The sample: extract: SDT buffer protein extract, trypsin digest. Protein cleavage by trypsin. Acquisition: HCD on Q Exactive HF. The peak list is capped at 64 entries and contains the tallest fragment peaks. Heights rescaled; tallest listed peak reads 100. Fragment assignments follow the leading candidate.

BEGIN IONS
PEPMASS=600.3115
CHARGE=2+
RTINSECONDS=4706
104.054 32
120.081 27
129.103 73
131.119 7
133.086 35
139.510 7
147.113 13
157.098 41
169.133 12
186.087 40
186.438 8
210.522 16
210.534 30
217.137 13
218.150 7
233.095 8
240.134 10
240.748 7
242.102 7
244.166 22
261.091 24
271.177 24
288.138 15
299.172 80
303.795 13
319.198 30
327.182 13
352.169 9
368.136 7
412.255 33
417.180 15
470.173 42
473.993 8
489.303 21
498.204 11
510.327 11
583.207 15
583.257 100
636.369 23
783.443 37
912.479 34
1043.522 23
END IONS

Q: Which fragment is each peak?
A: 147.113 y1+ +K | 218.150 y2+ +A | 319.198 y3+ +T | 489.303 y5+ +GI | 636.369 y6+ +F | 783.443 y7+ +F | 912.479 y8+ +E | 1043.522 y9+ +M | 157.098 b1+ +[Carbamyl]-I | 288.138 b2+ +M | 417.180 b3+ +E | 129.103 a1+ | 352.169 int. FFG | 104.054 imm. M | 120.081 imm. F

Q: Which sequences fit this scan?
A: [Carbamyl]-IMEFFGITAK, probability 90%

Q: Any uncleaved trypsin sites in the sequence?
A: Zero missed sites.

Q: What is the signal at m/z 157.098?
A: You are looking at b1+ at m/z 157.098, which corresponds to the first residue (I), charge 1+.

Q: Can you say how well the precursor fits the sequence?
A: From the calculated m/z, 600.3101, an error of +2.3 ppm follows.

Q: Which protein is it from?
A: Protein disulfide-isomerase (LOC116295368, A0A6P8I2E5, Actinia tenebrosa), residues 297 to 306.